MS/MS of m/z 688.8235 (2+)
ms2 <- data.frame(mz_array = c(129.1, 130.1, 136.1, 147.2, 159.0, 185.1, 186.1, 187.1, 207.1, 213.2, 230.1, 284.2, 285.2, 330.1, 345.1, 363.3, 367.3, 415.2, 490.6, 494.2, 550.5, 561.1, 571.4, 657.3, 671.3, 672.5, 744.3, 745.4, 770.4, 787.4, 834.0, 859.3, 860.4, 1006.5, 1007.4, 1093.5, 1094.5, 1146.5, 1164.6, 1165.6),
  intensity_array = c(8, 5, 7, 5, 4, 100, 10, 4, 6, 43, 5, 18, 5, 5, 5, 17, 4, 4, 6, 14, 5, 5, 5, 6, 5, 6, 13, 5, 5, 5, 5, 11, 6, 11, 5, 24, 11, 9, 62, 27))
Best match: VIASFDSYMSEK, probability 99%
Modifications: none | Chemical formula: C61H93N13O21S | Calculated mass: 1375.6330 Da | Error: -0.4 ppm | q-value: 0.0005 | Species: Ruminiclostridium cellulolyticum | Neutral mass: 1375.632 Da
What each peak is: 129.1: y1-18, 136.1: immonium Y, 147.2: y1, 185.1: a2, 213.2: b2, 284.2: b3, 363.3: y3, 494.2: y4, 657.3: y5, 744.3: y6, 745.4: y6+i, 859.3: y7, 860.4: y7+i, 1006.5: y8, 1007.4: y8+i, 1093.5: y9, 1094.5: y9+i, 1146.5: y10-18, 1164.6: y10, 1165.6: y10+i

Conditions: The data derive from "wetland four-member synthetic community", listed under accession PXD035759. Sample conditions: organism: Ruminiclostridium cellulolyticum + Desulfovibrio vulgaris + Methanospirillum hungatei + Methanosaeta concilii; strain: H10 + Hildenborough + JF-1 + GP6; material: cells (quad-culture cell pellet); medium: modified VM medium with 10 g/L cellulose. Digest: trypsin. Peptides were fragmented with HCD and the spectra were recorded on LTQ Orbitrap Elite. Fragment m/z values are accurate only to about 0.5.